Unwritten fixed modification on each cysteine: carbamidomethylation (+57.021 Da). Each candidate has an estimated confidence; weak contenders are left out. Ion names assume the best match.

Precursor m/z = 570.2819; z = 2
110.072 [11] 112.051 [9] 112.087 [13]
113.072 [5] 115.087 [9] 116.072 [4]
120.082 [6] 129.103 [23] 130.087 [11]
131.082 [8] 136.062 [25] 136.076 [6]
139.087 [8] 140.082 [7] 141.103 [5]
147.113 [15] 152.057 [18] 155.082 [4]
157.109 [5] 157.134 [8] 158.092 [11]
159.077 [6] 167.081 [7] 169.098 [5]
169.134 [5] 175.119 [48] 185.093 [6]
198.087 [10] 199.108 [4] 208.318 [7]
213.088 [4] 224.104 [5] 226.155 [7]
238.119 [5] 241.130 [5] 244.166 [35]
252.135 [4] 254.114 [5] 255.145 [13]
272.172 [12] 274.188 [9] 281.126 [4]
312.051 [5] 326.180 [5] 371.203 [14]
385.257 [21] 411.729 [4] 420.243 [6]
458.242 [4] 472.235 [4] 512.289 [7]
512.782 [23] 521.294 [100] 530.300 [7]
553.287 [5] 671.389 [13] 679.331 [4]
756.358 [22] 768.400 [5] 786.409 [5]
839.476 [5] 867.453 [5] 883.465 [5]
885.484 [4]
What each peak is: 521.294 -> prec-98^2; 175.119 -> y1; 371.203 -> b3; 112.087 -> R-17 immonium; 671.389 -> y6-98; 158.092 -> y1-17; 274.188 -> y2; 157.109 -> y1-18; 768.400 -> b7-98; 553.287 -> b5-18; 786.409 -> y7-98; 867.453 -> b8-98; 458.242 -> b4; 885.484 -> y8-98
Leading candidate: RVDSIQS(+79.97)VR
Estimated confidence: moderate
Runners-up: RVDS(+79.97)IQSVR (very weak)
The site of the modification is ambiguous.
Measured neutral mass: 1138.549 Da

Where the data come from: Sample organism: Neurospora crassa. Recorded for this sample: strain: FGSC 2489; genotype: wild type; medium: Vogel's salts, pre-grown on 2% sucrose; treatment: D-xylose; dose: 2 mM; time: 2 minute; extract: IMAC phosphopeptide enrichment. Data were collected on Q Exactive.